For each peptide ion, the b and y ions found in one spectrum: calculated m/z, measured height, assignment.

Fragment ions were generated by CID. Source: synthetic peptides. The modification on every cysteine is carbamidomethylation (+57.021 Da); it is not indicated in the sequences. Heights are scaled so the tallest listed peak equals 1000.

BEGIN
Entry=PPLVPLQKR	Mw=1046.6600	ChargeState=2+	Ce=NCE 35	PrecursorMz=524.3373
175.119 : 60 "y1"
195.113 : 20 "b2"
303.214 : 20 "y2"
308.197 : 100 "b3"
321.208 : 70 "y5(2+)"
370.742 : 50 "y6(2+)"
407.265 : 290 "b4"
427.285 : 40 "y7(2+)"
431.272 : 20 "y3"
437.281 : 20 "b8(2+)"
475.811 : 730 "y8(2+)"
504.318 : 60 "b5"
544.357 : 30 "y4"
617.402 : 40 "b6"
641.409 : 1000 "y5"
740.478 : 190 "y6"
745.461 : 20 "b7"
853.562 : 140 "y7"
873.556 : 120 "b8"
950.615 : 130 "y8"
END

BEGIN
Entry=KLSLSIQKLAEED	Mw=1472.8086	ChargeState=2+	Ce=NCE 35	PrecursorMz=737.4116
242.186 : 130 "b2"
263.087 : 100 "y2"
329.218 : 80 "b3"
352.677 : 10 "y6(2+)"
392.130 : 80 "y3"
442.302 : 420 "b4"
463.167 : 140 "y4"
506.332 : 90 "b9(2+)"
529.334 : 210 "b5"
541.850 : 200 "b10(2+)"
573.306 : 30 "y10(2+)"
576.251 : 190 "y5"
606.372 : 610 "b11(2+)"
642.419 : 610 "b6"
670.893 : 870 "b12(2+)"
673.364 : 40 "y12(2+)"
704.346 : 600 "y6"
770.477 : 830 "b7"
832.405 : 280 "y7"
898.572 : 580 "b8"
945.489 : 390 "y8"
1011.656 : 800 "b9"
1032.521 : 750 "y9"
1082.693 : 1000 "b10"
1145.605 : 210 "y10"
1211.736 : 320 "b11"
1232.637 : 790 "y11"
1345.721 : 350 "y12"
END

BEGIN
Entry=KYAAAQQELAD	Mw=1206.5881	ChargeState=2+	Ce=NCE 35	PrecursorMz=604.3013
205.082 : 160 "y2"
253.142 : 10 "b5(2+)"
318.166 : 50 "y3"
363.203 : 40 "b3"
434.240 : 330 "b4"
445.722 : 20 "b8(2+)"
447.209 : 100 "y4"
502.264 : 350 "b9(2+)"
505.277 : 340 "b5"
537.783 : 1000 "b10(2+)"
575.267 : 430 "y5"
633.336 : 350 "b6"
703.326 : 280 "y6"
761.394 : 190 "b7"
774.363 : 180 "y7"
845.400 : 40 "y8"
890.437 : 240 "b8"
1003.521 : 530 "b9"
1074.558 : 50 "b10"
END

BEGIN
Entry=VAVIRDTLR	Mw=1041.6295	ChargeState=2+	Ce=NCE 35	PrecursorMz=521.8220
171.113 : 60 "b2"
175.119 : 270 "y1"
270.181 : 70 "b3"
288.203 : 30 "y2"
330.693 : 10 "y5(2+)"
383.265 : 10 "b4"
387.235 : 30 "y6(2+)"
389.251 : 850 "y3"
436.769 : 40 "y7(2+)"
472.288 : 110 "y8(2+)"
504.278 : 240 "y4"
539.366 : 80 "b5"
654.393 : 1000 "b6"
660.379 : 20 "y5"
755.441 : 70 "b7"
773.463 : 20 "y6"
868.525 : 340 "b8"
END